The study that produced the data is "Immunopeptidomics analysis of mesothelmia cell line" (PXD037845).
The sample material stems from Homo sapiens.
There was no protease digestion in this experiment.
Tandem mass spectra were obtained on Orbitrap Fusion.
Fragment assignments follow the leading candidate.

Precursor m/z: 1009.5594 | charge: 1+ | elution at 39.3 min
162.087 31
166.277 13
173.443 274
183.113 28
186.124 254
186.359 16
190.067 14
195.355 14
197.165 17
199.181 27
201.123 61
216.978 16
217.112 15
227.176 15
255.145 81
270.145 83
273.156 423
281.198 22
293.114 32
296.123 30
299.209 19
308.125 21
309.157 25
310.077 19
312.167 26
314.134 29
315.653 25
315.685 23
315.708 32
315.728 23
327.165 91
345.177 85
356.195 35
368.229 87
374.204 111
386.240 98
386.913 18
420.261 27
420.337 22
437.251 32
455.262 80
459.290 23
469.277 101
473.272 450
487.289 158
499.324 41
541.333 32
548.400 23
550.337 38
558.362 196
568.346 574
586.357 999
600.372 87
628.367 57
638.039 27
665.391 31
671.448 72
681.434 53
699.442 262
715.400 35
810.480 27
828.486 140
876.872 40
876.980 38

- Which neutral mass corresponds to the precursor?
  Taking the proton mass 1.00728 off the m/z and then multiplying by 1 gives 1008.552 Da.

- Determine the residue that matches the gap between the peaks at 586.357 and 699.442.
  The residue matching the gap of 113.085 is leucine or isoleucine (L/I), residue mass 113.084.

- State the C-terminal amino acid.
  Y, that is, tyrosine.

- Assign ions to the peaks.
  665.391 y5, 201.123 b2 +VT, 345.177 b4 +SG, 473.272 b5 +K, 586.357 b6 +I, 699.442 b7 +I, 828.486 b8 +E, 293.114 y2-H2O, 327.165 b4-H2O, 455.262 b5-H2O, 568.346 b6-H2O, 681.434 b7-H2O, 810.480 b8-H2O, 558.362 a6, 671.448 a7, 186.124 GK internal, 199.181 II-CO internal, 227.176 II internal, 255.145 SGK-H2O internal, 273.156 SGK internal, 299.209 GKI internal, 374.204 TSGK internal, 386.240 SGKI internal

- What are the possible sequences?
  VTSGKIIEY
Estimated confidence: 0.99

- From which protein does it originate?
  Host cell factor 1 (HCFC1, P51610), residues 1915 to 1923.

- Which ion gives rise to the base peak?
  m/z 586.357, ion b6, the first 6 residues (VTSGKI), charge 1+.

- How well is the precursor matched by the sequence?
  Theoretical m/z 1009.5564; mass error +2.9 ppm.